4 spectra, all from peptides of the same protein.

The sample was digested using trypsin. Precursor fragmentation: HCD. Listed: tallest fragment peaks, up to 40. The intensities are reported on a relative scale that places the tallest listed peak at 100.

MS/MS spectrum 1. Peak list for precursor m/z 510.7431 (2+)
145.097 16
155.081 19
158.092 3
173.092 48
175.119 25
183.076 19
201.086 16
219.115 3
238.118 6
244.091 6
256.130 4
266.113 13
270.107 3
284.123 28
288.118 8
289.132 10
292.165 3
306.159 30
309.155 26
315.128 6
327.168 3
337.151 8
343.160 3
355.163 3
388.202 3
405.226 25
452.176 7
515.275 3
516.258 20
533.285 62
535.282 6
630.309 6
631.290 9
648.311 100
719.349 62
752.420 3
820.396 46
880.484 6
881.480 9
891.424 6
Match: EATADQVMR (confidence 99%)
Peak identities:
158.092: y1-NH3
173.092: a2
175.119: y1
183.076: b2-H2O
201.086: b2
244.091: int DQ
270.107: int TAD-H2O
284.123: b3-H2O
288.118: int TAD
289.132: y2-NH3
306.159: y2
315.128: int ADQ
343.160: int DQV
355.163: b4-H2O
388.202: y3-NH3
405.226: y3
515.275: y4-H2O
516.258: y4-NH3
533.285: y4
631.290: y5-NH3
648.311: y5
719.349: y6
820.396: y7
891.424: y8

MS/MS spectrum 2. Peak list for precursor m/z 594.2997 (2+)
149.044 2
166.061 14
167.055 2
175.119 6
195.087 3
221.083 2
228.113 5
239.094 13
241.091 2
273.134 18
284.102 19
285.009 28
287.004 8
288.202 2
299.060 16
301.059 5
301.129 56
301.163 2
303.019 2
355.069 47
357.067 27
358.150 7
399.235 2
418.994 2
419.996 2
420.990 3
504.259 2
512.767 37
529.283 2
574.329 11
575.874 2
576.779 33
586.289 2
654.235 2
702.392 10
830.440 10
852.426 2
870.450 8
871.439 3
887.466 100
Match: YHGQQGTQIR (confidence 99%)
Peak identities:
175.119: y1
195.087: int HG
273.134: a2
288.202: y2
301.129: b2
358.150: b3
399.235: y3-NH3
504.259: y9-NH3(2+)
512.767: y9(2+)
574.329: y5
702.392: y6
830.440: y7
887.466: y8

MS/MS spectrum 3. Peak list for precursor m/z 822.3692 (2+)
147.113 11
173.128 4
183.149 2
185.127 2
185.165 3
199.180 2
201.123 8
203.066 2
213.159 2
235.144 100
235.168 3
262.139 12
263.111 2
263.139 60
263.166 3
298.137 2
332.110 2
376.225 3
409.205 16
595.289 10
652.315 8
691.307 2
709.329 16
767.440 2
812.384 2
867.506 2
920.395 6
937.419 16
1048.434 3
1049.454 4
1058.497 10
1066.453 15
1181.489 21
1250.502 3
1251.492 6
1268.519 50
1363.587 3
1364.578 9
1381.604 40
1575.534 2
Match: YVLSDENNGGWFDK (confidence 99%)
Peak identities:
147.113: y1
173.128: int LS-CO
185.165: int VL-CO
201.123: int LS
203.066: int SD
213.159: int VL
235.144: a2
262.139: y2
263.139: b2
332.110: int SDE
376.225: b3
409.205: y3
595.289: y4
652.315: y5
691.307: y12(2+)
709.329: y6
920.395: y8-NH3
937.419: y8
1049.454: b10
1066.453: y9
1181.489: y10
1250.502: y11-H2O
1251.492: y11-NH3
1268.519: y11
1363.587: y12-H2O
1364.578: b12-H2O
1381.604: y12

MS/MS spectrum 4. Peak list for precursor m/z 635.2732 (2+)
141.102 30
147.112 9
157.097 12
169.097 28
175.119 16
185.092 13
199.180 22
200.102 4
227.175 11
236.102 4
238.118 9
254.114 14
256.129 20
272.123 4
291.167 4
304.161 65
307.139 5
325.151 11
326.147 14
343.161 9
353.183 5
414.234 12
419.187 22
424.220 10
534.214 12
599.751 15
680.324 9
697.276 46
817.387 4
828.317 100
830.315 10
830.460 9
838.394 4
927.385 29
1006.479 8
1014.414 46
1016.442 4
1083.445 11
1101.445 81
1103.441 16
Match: APSSVMYDDER (confidence 99%)
Peak identities:
141.102: a2
157.097: int PS-CO
169.097: b2
175.119: y1
185.092: int PS
238.118: b3-H2O
254.114: int PSS-H2O
256.129: b3
272.123: int PSS
304.161: y2
325.151: b4-H2O
343.161: b4
419.187: y3
424.220: b5-H2O
534.214: y4
599.751: y10(2+)
697.276: y5
828.317: y6
927.385: y7
1014.414: y8
1083.445: y9-H2O
1101.445: y9

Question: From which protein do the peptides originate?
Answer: PLD phosphodiesterase domain-containing protein (B9G79_12495, A0A1Z3NA63, Bdellovibrio bacteriovorus).

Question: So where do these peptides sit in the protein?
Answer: APSSVMYDDER (24-34), YHGQQGTQIR (374-383), YVLSDENNGGWFDK (416-429), EATADQVMR (533-541).

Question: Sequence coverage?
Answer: 44 of the 730 residues, or 6%.